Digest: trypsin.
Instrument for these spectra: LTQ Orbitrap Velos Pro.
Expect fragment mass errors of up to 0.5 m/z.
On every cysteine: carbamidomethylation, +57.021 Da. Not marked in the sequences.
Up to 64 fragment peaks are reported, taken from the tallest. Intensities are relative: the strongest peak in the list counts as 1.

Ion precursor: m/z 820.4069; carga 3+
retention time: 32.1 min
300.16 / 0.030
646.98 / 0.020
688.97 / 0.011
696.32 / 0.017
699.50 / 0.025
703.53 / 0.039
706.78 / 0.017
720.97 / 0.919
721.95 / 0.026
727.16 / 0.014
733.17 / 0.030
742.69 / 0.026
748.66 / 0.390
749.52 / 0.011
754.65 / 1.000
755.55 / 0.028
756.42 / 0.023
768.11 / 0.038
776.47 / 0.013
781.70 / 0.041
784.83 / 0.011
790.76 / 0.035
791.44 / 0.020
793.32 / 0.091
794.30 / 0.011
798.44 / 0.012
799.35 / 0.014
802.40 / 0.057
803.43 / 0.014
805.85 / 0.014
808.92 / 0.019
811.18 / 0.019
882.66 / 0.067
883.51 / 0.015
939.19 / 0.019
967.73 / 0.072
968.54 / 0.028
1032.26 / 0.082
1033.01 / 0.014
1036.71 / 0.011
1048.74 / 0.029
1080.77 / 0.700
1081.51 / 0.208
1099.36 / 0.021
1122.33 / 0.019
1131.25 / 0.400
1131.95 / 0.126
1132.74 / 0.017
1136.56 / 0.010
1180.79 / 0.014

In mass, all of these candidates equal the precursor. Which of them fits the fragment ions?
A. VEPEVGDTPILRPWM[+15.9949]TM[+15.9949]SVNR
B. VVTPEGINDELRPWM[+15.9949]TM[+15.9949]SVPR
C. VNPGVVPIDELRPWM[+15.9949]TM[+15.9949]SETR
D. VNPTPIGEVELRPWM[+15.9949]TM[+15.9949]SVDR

B: VVTPEGINDELRPWM[+15.9949]TM[+15.9949]SVPR. Matched b and y ions stand at 3 for A, 15 for B, 3 for C and 4 for D.

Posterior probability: 99%
Ions assigned: 703.53 [y11^2] | 768.11 [y12^2 +E] | 882.66 [y14^2 +ND] | 967.73 [y16^2 +GI] | 1032.26 [y17^2 +E] | 1080.77 [y18^2 +P] | 720.97 [y18^3] | 1131.25 [y19^2 +T] | 754.65 [y19^3] | 300.16 [b3 +VVT] | 793.32 [b8-17] | 794.30 [b8-17 isotope]